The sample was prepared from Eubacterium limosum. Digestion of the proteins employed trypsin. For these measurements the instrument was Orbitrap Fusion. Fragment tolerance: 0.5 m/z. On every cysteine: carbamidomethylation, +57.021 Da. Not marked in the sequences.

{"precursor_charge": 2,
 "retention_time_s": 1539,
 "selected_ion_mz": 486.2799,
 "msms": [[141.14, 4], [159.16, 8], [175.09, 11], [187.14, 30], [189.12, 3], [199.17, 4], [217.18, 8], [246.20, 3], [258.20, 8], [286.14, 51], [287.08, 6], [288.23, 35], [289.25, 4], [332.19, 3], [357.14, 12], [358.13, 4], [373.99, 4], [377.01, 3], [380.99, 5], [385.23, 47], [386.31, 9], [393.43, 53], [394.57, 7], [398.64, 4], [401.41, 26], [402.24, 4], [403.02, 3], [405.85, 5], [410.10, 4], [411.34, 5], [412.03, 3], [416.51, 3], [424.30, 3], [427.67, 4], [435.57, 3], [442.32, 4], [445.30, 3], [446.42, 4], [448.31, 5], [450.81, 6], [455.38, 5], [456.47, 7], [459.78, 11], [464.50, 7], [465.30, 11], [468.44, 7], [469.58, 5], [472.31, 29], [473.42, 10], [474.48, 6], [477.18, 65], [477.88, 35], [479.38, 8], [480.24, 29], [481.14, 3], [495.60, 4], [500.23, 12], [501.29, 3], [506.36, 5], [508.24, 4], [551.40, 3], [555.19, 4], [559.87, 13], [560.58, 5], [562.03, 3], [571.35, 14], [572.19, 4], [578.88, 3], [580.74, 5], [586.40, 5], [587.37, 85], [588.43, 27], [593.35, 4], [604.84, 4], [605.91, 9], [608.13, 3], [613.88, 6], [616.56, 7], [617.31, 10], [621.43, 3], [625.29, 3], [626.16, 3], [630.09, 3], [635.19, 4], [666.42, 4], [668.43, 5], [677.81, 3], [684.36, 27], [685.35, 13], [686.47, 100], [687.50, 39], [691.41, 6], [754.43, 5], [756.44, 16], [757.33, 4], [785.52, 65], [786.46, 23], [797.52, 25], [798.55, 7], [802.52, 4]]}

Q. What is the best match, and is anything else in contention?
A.
  GEVVDAIIR	99%

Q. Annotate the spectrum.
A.
y6+ 686.47
y5+ 587.37
y7+ 785.52
p-H2O++ 477.18
y7++ 393.43
b3+ 286.14
b4+ 385.23
y6+ 13C 687.50
y2+ 288.23
b2+ 187.14
y4+ 472.31
y5+ 13C 588.43
b7+ 684.36
y3+ 401.41
b8+ 797.52
y7+ 13C 786.46
b6+ 571.35
b7+ 13C 685.35
b5+ 500.23
y1+ 175.09
y4+ 13C 473.42
b4+ 13C 386.31
a3+ 258.20
a2+ 159.16
b8+ 13C 798.55
y6-H2O+ 668.43
b7-H2O+ 666.42
y3+ 13C 402.24
b6+ 13C 572.19
b5+ 13C 501.29

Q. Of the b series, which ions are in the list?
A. b2, b3, b4, b5, b6, b7 and b8.

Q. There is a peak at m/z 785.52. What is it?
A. It is y7+ at m/z 785.52: the last 7 residues (VVDAIIR), charge 1+.